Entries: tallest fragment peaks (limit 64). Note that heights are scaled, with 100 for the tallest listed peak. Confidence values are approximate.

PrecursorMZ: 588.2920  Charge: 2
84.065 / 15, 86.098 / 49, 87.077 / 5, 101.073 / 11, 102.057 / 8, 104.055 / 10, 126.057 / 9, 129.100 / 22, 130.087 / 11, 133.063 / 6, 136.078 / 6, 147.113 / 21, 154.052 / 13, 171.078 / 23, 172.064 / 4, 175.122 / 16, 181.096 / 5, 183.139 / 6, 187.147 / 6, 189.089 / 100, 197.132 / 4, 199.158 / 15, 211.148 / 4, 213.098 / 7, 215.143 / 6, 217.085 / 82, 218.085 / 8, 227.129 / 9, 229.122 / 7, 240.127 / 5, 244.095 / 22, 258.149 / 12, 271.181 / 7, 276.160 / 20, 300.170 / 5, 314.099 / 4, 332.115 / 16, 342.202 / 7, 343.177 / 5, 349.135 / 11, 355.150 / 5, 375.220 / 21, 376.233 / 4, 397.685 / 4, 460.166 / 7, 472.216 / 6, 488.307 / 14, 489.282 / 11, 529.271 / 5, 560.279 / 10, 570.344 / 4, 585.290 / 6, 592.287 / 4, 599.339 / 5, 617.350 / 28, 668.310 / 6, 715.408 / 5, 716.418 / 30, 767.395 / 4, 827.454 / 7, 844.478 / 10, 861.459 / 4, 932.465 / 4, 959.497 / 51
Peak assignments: 147.113: y1+ +K; 375.220: y3+ +VE; 488.307: y4+ +L; 617.350: y5+ +E; 716.418: y6+ +V; 844.478: y7+ +Q; 959.497: y8+ +D; 217.085: b2+ +SE; 460.166: b4+ +DQ; 130.087: y1-NH3+; 599.339: y5-H2O+; 300.170: y5-H2O++; 827.454: y7-NH3+; 314.099: b3-H2O+; 189.089: a2+; 244.095: int DQ; 342.202: int VEL; 86.098: immonium L/I
Suggested sequence: SEDQVELVEK
P(correct): 0.99
Mods: none; Formula: C49H82N12O21; Calculated mass: 1174.5717 Da; Error: -2.0 ppm; Explained intensity: 56%; Cleavages seen: 7 of 9; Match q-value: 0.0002; Protein's organism: Escherichia coli; Order not shown by the fragments: S1-E2, V8-E9

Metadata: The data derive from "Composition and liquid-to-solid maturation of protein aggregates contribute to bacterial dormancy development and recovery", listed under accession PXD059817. Origin (species): Escherichia coli. Cells lysed by homogenizer and sonication; aggregate pellet washed with Triton X-100/deoxycholate, solubilized in 8 M urea, reduced, alkylated, trypsin digested, C18 cleaned; nano-LC C18 reverse phase, Q Exactive HF positive mode DDA top 10. Recorded for this sample: material: cells; extract: insoluble protein aggregates (detergent-washed pellet). Cleaved with trypsin. Instrument used: Q Exactive HF.